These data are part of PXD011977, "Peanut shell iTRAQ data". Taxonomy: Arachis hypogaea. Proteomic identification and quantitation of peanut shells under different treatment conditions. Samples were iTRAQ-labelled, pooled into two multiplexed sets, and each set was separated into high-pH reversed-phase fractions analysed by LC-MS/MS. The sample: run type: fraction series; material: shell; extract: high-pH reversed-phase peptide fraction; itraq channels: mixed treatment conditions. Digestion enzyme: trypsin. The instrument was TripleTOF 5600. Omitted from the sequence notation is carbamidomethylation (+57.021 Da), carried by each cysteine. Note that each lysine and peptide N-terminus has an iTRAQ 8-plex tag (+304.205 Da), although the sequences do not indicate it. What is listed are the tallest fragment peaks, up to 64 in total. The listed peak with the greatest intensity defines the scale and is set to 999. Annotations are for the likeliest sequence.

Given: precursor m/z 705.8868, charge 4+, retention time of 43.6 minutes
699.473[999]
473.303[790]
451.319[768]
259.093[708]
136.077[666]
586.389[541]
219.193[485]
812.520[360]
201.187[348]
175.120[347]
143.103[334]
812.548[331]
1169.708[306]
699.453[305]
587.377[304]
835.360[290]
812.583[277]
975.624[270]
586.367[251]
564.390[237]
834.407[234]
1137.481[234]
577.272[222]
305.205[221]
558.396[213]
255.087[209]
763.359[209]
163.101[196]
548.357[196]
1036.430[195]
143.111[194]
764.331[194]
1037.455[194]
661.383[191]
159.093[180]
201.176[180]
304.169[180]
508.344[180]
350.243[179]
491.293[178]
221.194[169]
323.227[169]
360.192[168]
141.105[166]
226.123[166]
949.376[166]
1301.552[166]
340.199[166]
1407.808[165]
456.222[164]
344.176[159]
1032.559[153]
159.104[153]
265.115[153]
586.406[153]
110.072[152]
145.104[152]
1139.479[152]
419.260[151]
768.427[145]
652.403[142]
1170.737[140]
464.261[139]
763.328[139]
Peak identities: 110.07 -> immonium H | 451.32 -> y1 | 464.26 -> b6²⁺ | 508.34 -> y2
Candidate peptides:
1. DHSVIAAALQESSVLVVSSDGK (possible, 60%)
2. anything else (possible, 40%)